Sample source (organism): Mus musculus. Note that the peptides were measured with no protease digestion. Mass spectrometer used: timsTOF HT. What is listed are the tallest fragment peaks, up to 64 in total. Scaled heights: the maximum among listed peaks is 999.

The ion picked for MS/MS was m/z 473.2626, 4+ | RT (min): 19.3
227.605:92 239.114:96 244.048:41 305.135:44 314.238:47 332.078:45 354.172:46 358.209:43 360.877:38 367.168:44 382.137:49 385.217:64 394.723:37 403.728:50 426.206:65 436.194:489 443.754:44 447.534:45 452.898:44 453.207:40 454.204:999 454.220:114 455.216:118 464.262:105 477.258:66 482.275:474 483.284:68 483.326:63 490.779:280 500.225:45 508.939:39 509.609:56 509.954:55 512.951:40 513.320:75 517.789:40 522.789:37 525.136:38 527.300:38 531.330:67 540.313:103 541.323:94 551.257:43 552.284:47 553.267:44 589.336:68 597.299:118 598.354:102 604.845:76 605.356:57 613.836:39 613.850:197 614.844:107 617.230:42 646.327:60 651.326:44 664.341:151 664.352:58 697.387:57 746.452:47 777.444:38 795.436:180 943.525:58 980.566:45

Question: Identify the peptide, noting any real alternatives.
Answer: {"HTQSPIFVGKVVDPTHK": "very high, 99%"}

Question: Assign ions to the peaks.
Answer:
| m/z | ion |
|---|---|
| 227.61 | b4++ |
| 239.11 | b2+ |
| 367.17 | b3+ |
| 385.22 | y3+ |
| 426.21 | a4+ |
| 436.19 | b4-H2O+ |
| 454.20 | b4+ |
| 464.26 | y4-H2O+ |
| 482.28 | y4+ |
| 490.78 | y9++ |
| 540.31 | y10++ |
| 551.26 | b5+ |
| 597.30 | y5+ |
| 604.85 | y11-H2O++ |
| 613.85 | y11++ |
| 646.33 | b6-H2O+ |
| 664.34 | b6+ |
| 795.44 | y7+ |

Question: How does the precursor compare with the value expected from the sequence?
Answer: Theoretical m/z = 473.2613, thus error = +2.8 ppm.

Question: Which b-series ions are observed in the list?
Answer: b2, b3, b4, b5 and b6.